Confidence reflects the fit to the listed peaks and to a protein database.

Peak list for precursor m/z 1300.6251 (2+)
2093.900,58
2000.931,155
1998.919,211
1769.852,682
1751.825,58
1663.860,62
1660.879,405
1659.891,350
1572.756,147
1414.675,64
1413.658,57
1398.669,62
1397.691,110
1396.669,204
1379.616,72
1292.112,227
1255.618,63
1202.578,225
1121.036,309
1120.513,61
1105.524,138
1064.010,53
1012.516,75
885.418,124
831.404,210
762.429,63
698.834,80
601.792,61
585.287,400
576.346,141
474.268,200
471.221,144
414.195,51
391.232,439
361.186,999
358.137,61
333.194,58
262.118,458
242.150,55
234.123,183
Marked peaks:
y(3) +PFK 391.232
y(5) +GK 576.346
y(6) +W 762.429
y(8) +SY 1012.516
y(11) +GGE 1255.618
y(13) +GT 1413.658
y(17) 1769.852
y(17)^2 885.418
y(20) +GGD 1998.919
y(21)^2 +Q 1064.010
y(22)^2 +I 1120.513
b(2) +NF 262.118
b(3) +V 361.186
b(4) +I 474.268
b(8) 831.404
b(22)^2 1105.524
y(13)-NH3 1396.669
y(13)-NH3^2 698.834
y(17)-H2O 1751.825
a(2) 234.123
a(3) 333.194
p-NH3^2 1292.112
internal IQ 242.150
internal QGGD 358.137
internal PTGTG 414.195
Ranking:
1) NFVIQGGDPTGTGTGGESYWGKPFK	0.90
Mods: none
Elemental formula: C118H170N30O37
Calculated monoisotopic mass: 2599.2343 Da
Error: +0.5 ppm
Intensity explained: 65%
Measured neutral mass: 2599.236 Da
Residues the ladder does not order: N1-F2, G6-D8, P9-T12, G13-T14, G15-E17, S18-Y19, G21-K22, P23-K25

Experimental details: Material from Homo sapiens was analysed. Digestion of the proteins employed trypsin. The technique used to fragment the peptides was HCD.